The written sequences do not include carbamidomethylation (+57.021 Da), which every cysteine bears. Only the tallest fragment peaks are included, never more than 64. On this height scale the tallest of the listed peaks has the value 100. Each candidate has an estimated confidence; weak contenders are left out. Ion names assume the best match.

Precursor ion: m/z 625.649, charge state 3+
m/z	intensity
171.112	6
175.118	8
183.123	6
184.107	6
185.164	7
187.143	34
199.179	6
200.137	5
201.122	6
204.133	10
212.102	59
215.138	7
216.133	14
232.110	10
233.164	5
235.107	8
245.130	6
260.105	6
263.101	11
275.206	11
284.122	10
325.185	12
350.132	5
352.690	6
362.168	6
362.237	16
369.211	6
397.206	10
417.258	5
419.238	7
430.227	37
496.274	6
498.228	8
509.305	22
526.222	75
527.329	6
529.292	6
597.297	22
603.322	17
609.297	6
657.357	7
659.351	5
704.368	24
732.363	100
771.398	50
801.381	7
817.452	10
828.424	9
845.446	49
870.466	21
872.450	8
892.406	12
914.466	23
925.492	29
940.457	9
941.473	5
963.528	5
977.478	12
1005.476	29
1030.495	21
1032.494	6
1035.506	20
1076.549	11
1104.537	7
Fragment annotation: 275.206 = y2; 362.237 = y3; 509.305 = y4; 771.398 = y6; 870.466 = y7; 1030.495 = y8; 417.258 = b3; 603.322 = b5; 732.363 = b6; 845.446 = b7; 1005.476 = b8; 1104.537 = b9; 828.424 = b7-17; 233.164 = a2; 704.368 = a6; 817.452 = a7; 977.478 = a8; 1076.549 = a9; 350.132 = internal DFS; 362.168 = internal VFD
Assignment: FIRGEEICVFDFSKK [confident]
Modified residues: only the fixed ones
Elemental formula: C86H131N21O24S
Calculated mass: 1873.9397 Da
Intensity explained: 43%
Bonds covered: 9 of 14
Protein match: Tryptophan halogenase (Fjoh_1110, A5FKY4)
Location: 78-92
Species: Flavobacterium johnsoniae

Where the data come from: The origin of the sample is Flavobacterium johnsoniae UW101. Digestion enzyme: trypsin. These spectra were measured on Orbitrap Fusion Lumos.